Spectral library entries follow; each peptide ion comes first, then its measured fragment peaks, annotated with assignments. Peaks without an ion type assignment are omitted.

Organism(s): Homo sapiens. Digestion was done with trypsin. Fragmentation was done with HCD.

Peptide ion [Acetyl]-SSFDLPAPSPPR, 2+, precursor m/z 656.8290
(120.081,10%) imm F
(169.096,1%) int PA
(175.118,1%) y1
(199.071,7%) b2-18
(207.112,3%) int SF-28
(217.081,2%) b2
(235.107,4%) int SF
(263.102,3%) int FD
(336.154,2%) a3
(346.139,5%) b3-18
(350.133,34%) int SFD
(352.197,3%) y3-17
(361.203,2%) y7^2+
(364.149,5%) b3
(369.223,9%) y3
(376.185,1%) int FDL
(417.743,2%) y8^2+
(456.254,1%) y4
(461.165,10%) b4-18
(479.175,18%) b4
(536.286,1%) y5-17
(553.308,19%) y5
(592.258,3%) b5
(624.346,5%) y6
(704.367,2%) y7-17
(721.396,100%) y7
(834.478,7%) y8
(949.505,8%) y9
P(correct): 0.99

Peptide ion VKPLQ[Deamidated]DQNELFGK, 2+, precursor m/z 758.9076
(204.134,15%) y2
(211.144,14%) b2-17
(228.170,11%) b2
(340.189,9%) int PLQ[Deamidated]
(351.202,10%) y3
(455.212,3%) int PLQ[Deamidated]D
(464.285,3%) y4
(645.323,91%) y11^2+
(707.377,5%) y6
(709.371,17%) y12^2+
(818.394,10%) y7-17
(835.435,10%) y7
(950.457,14%) y8
(1079.496,35%) y9
(1192.586,15%) y10
(1289.636,100%) y11
P(correct): 0.99

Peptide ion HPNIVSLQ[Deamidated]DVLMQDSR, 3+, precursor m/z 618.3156
(187.107,4%) int VS
(201.123,8%) int SL
(235.119,12%) b2
(243.133,7%) int LQ[Deamidated]
(245.076,8%) int Q[Deamidated]D
(245.127,4%) y2-17
(262.151,49%) y2
(318.641,3%) y5^2+
(331.150,9%) b3-18
(377.177,11%) y3
(445.192,15%) int SLQ[Deamidated]D
(445.741,4%) b8^2+
(462.246,8%) b4
(488.211,7%) y4-17
(505.236,42%) y4
(543.304,8%) b5-18
(561.314,29%) b5
(630.336,19%) b6-18
(636.277,100%) y5
(648.347,16%) b6
(687.341,37%) y12-18^2+
(743.418,10%) b7-18
(749.360,77%) y6
(761.431,20%) b7
(848.425,10%) y7
(890.474,12%) b8
(963.453,19%) y8
(987.487,29%) b9-18
(1005.498,72%) b9
(1092.499,9%) y9
(1104.569,37%) b10
P(correct): 0.99

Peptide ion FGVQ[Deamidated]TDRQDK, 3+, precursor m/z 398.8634
(201.123,12%) int VQ[Deamidated]-28
(205.097,13%) b2
(217.081,3%) int TD
(229.119,5%) int VQ[Deamidated]
(262.139,4%) y2
(273.652,5%) y4^2+
(381.690,16%) y6^2+
(437.206,23%) y7-18^2+
(446.211,37%) y7^2+
(495.746,30%) y8^2+
(502.228,4%) int Q[Deamidated]TDR
(515.252,10%) y9-18^2+
(524.257,100%) y9^2+
(534.250,9%) b5
(546.301,22%) y4
(649.282,3%) b6
(661.325,13%) y5
(744.360,9%) y6-18
(762.371,49%) y6
(873.399,18%) y7-18
(891.414,57%) y7
P(correct): 0.99